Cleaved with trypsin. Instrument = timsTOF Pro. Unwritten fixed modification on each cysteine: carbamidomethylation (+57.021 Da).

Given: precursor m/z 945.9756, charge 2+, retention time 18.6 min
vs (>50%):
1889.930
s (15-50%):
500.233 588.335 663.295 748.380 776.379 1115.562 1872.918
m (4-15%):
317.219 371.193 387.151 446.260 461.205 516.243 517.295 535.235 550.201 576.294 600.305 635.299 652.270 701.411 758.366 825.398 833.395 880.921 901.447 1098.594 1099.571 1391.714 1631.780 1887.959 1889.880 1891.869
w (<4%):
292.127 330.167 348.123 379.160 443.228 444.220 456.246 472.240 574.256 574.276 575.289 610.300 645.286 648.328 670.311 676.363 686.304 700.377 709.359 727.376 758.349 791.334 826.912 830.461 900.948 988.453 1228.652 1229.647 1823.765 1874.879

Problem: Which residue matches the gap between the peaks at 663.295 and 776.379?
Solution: Measured gap 113.084 versus residue mass 113.084: a match to leucine or isoleucine (L/I).

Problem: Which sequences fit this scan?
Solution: GAIEEYIGNNELAAEAVK - confident

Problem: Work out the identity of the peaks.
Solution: 317.219 = y3; 371.193 = b4; 446.260 = y4; 472.240 = a5; 500.233 = b5; 517.295 = y5; 535.235 = internal IEEY; 588.335 = y6; 635.299 = a6; 645.286 = b6-18; 663.295 = b6; 701.411 = y7; 748.380 = a7; 758.366 = b7-18; 776.379 = b7; 825.398 = y15^2; 830.461 = y8; 833.395 = b8; 1115.562 = y11; 1228.652 = y12; 1229.647 = y12+i; 1391.714 = y13; 1631.780 = y15-18
Probably co-isolated: MSELIGCPVTTVGVGPDR (2+), giving 348.123 = b3; 444.220 = y4; 461.205 = b4; 600.305 = y6; 791.334 = b7